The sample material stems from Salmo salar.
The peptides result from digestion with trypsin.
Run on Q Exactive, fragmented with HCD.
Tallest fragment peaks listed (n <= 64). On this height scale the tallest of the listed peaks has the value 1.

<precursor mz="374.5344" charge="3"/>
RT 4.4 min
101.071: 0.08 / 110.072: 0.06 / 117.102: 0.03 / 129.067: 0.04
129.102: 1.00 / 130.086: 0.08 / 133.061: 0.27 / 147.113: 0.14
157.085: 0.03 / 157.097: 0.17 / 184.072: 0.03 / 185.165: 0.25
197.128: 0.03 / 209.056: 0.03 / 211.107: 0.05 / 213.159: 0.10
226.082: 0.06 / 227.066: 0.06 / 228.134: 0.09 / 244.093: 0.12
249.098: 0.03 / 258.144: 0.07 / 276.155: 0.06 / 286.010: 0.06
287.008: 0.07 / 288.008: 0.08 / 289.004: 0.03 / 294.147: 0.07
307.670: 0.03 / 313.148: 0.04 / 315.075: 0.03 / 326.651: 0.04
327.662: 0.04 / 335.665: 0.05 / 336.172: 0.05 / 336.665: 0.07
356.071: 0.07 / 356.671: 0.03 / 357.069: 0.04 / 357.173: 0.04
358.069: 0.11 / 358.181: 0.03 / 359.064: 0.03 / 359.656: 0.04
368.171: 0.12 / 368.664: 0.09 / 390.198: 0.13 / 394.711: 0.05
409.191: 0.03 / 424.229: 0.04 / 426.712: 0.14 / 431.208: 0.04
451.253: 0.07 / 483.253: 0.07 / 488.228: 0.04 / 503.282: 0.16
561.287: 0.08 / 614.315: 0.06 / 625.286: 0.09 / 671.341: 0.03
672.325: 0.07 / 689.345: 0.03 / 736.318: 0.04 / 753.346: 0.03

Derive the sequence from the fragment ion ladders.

A precursor at m/z 374.5344 with charge 3+ means a neutral mass of 1120.581 Da.

y series, read from the C-terminus, starting from water plus a proton (19.018):
y1 147.113: +128.095 = K
y2 294.147: +147.034 = M(+15.99)
y3 431.208: +137.061 = H
y4 488.228: +57.020 = G
y5 625.286: +137.058 = H
y6 753.346: +128.060 = Q
From the last y ion to the whole peptide (MH+): 368.24 = an unresolved gap

What the steps support is [368.24]QHGHM[Oxidation]K; they leave the rest open.

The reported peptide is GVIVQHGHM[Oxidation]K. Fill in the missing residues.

- GVIV: calculated 368.242, observed 368.24
Calculated mass 1120.581 Da; observed 1120.581 Da.

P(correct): 0.99
Annotation: 101.07: immonium Q, 110.07: immonium H, 129.10: a2+, 130.09: y1-NH3+, 147.11: y1+, 157.10: b2+, 294.15: y2+, 313.15: y5++, 368.66: y6-NH3++, 394.71: y7-CH4SO++, 424.23: y4-CH4SO+, 426.71: y7++, 431.21: y3+, 451.25: y8-CH4SO++, 483.25: y8++, 488.23: y4+, 561.29: y5-CH4SO+, 625.29: y5+, 689.35: y6-CH4SO+, 736.32: y6-NH3+, 753.35: y6+